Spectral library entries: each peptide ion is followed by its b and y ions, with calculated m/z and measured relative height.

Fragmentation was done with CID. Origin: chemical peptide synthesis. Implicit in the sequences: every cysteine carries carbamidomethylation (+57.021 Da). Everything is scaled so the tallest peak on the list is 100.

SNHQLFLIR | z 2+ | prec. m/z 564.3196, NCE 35
175.1190=3 (y1)
202.0822=1 (b2)
234.1035=1 (b4(2+))
288.2030=4 (y2)
331.2234=1 (y5(2+))
339.1411=8 (b3)
364.1797=1 (b6(2+))
395.2527=1 (y6(2+))
401.2871=9 (y3)
463.7822=100 (y7(2+))
467.1997=10 (b4)
477.2638=1 (b8(2+))
520.8036=5 (y8(2+))
548.3555=21 (y4)
580.2838=7 (b5)
661.4396=30 (y5)
727.3522=6 (b6)
789.4981=46 (y6)
840.4363=5 (b7)
926.5571=11 (y7)
953.5203=8 (b8)
1040.6000=1 (y8)

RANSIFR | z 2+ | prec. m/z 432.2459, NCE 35
175.1190=77 (y1)
228.1455=6 (b2)
322.1874=30 (y2)
342.1884=7 (b3)
345.1901=2 (b6(2+))
354.1954=5 (y6(2+))
429.2205=1 (b4)
435.2714=7 (y3)
522.3035=13 (y4)
542.3045=97 (b5)
636.3464=36 (y5)
689.3729=100 (b6)
707.3835=59 (y6)

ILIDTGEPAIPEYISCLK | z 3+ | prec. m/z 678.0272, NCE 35
227.1754=2 (b2)
254.1334=1 (y4(2+))
260.1969=1 (y2)
340.2595=1 (b3)
392.2071=1 (y6(2+))
420.2275=3 (y3)
455.2864=1 (b4)
505.2548=100 (y8(2+))
507.2596=6 (y4)
556.3341=1 (b5)
561.7968=4 (y9(2+))
597.3154=1 (y10(2+))
613.3555=3 (b6)
620.3436=5 (y5)
645.8417=5 (y11(2+))
710.3630=2 (y12(2+))
742.3981=2 (b7)
783.4069=6 (y6)
789.3976=1 (y14(2+))
839.4509=1 (b8)
846.9111=1 (y15(2+))
903.4531=1 (y16(2+))
910.4880=8 (b9)
912.4495=2 (y7)
1009.5023=21 (y8)
1023.5721=24 (b10)
1120.6249=1 (b11)
1122.5863=1 (y9)
1249.6675=1 (b12)
1412.7307=1 (b13)

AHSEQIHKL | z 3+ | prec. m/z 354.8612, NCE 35
132.1019=3 (y1)
199.1315=3 (y3(2+))
209.1033=39 (b2)
213.0926=1 (b4(2+))
255.6736=3 (y4(2+))
260.1969=9 (y2)
277.1219=17 (b5(2+))
296.1353=2 (b3)
319.7029=8 (y5(2+))
333.6639=6 (b6(2+))
384.2242=2 (y6(2+))
397.2558=33 (y3)
402.1934=4 (b7(2+))
425.1779=6 (b4)
427.7402=100 (y7(2+))
466.2408=25 (b8(2+))
496.2696=14 (y8(2+))
510.3398=9 (y4)
553.2365=18 (b5)
638.3984=2 (y5)
666.3206=2 (b6)
803.3795=1 (b7)

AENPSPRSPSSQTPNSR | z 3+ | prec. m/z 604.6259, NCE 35
201.0870=4 (b2)
237.1270=1 (y4(2+))
262.1510=1 (y2)
315.1299=8 (b3)
351.6801=1 (y6(2+))
376.1939=1 (y3)
395.1961=1 (y7(2+))
412.1827=1 (b4)
420.2039=1 (b8(2+))
438.7121=1 (y8(2+))
468.7303=1 (b9(2+))
473.2467=7 (y4)
487.2385=1 (y9(2+))
512.2463=1 (b10(2+))
530.7545=1 (y10(2+))
555.7623=1 (b11(2+))
574.2944=3 (y5)
596.2675=1 (b6)
619.7916=2 (b12(2+))
657.3315=14 (y12(2+))
670.3155=9 (b13(2+))
700.8475=6 (y13(2+))
702.3529=2 (y6)
718.8419=1 (b14(2+))
749.3738=100 (y14(2+))
752.3686=1 (b7)
775.8633=1 (b15(2+))
789.3849=1 (y7)
806.3953=40 (y15(2+))
819.3793=1 (b16(2+))
839.4006=1 (b8)
870.9166=1 (y16(2+))
876.4170=14 (y8)
936.4534=1 (b9)
973.4697=1 (y9)
1023.4854=1 (b10)
1060.5018=1 (y10)
1110.5175=1 (b11)
1238.5760=1 (b12)
1339.6237=1 (b13)

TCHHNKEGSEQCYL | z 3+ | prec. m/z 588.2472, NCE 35
200.0759=1 (b3(2+))
262.0856=1 (b2)
268.6053=1 (b4(2+))
295.1652=8 (y2)
325.6268=1 (b5(2+))
389.6743=1 (b6(2+))
399.1445=1 (b3)
454.1956=2 (b7(2+))
455.1959=3 (y3)
482.7063=1 (b8(2+))
526.2224=2 (b9(2+))
557.2477=1 (y9(2+))
590.7437=1 (b10(2+))
614.2692=1 (y10(2+))
650.2463=1 (b5)
654.7729=17 (b11(2+))
682.7986=1 (y11(2+))
712.2971=1 (y5)
734.7883=47 (b12(2+))
751.3281=6 (y12(2+))
778.3413=1 (b6)
799.3291=1 (y6)
816.3199=100 (b13(2+))
831.3434=1 (y13(2+))
856.3505=1 (y7)
907.3839=1 (b7)
964.4054=1 (b8)
985.3931=1 (y8)
1051.4374=1 (b9)
1113.4882=1 (y9)
1180.4800=1 (b10)
1227.5310=1 (y10)